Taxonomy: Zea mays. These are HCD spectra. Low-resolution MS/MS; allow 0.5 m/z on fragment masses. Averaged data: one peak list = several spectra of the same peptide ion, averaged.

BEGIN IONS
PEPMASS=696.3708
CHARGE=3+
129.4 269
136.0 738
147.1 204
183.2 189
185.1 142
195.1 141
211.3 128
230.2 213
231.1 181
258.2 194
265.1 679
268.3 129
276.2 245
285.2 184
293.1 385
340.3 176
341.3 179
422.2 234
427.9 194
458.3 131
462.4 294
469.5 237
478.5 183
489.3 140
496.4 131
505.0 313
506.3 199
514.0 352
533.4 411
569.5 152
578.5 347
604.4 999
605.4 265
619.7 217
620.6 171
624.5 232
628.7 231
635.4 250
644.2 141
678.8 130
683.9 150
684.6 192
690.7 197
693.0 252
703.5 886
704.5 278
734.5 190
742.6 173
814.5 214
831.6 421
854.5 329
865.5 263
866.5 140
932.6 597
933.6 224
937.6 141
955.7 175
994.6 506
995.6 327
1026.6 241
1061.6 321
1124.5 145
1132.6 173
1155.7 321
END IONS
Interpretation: KRPLETETAETQVAASVEK [99%]
Mods: none
Residues the ladder does not order: K1-R2, P3-E5, T6-E7, S16-V17
Annotated peaks:
y1+: 147.1
y2+: 276.2
y4+: 462.4
y5+: 533.4
y6+: 604.4
y7+: 703.5
y8+: 831.6
y9+: 932.6
y10+: 1061.6
y11+: 1132.6
b2+: 285.2
b5+: 624.5
b7+: 854.5
b7++: 427.9
b8+: 955.7
b9+: 1026.6
b9++: 514.0
b10+: 1155.7
b10++: 578.5
b12++: 693.0
b13++: 742.6
y2-H2O+: 258.2
y8-NH3+: 814.5
b2-NH3+: 268.3
b8-H2O+: 937.6
b9-H2O++: 505.0
b10-H2O++: 569.5
b8++ or b4-NH3+: 478.5
prec-H2O+++: 690.7
y6+ iso1: 605.4
y7+ iso1: 704.5
y9+ iso1: 933.6